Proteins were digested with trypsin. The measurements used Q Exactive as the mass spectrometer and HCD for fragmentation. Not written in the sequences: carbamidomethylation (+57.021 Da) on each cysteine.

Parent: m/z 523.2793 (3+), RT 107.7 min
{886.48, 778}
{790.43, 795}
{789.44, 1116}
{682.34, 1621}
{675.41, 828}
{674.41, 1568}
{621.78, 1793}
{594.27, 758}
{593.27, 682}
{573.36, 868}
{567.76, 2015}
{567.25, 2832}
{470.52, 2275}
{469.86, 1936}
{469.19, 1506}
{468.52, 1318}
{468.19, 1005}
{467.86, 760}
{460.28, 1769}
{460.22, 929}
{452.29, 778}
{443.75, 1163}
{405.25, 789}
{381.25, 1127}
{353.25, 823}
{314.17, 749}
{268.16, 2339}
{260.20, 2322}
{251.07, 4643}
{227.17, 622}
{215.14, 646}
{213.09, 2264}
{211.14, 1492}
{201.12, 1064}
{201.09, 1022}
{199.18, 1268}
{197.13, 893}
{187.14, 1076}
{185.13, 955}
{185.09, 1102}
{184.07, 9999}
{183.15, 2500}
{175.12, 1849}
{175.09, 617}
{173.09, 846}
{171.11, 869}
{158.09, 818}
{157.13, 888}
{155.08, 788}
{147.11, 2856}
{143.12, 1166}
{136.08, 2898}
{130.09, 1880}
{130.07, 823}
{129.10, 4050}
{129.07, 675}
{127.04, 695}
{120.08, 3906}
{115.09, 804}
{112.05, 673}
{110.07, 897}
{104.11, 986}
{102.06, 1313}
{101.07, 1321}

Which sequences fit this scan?
PLGLADDPDTLAELK (99%)

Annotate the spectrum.
102.06 Imm-E
129.10 y1-18
130.09 y1-17
147.11 y1
183.15 a2
211.14 b2
260.20 y2
268.16 b3
314.17 internal LAE
353.25 a4
381.25 b4
443.75 y8(2+)
452.29 b5
460.28 y4
573.36 y5
674.41 y6
682.34 b7
789.44 y7
886.48 y8

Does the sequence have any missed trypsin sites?
There are none.

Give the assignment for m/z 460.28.
Ion y4 is the peak at m/z 460.28: the last 4 residues (AELK), charge 1+.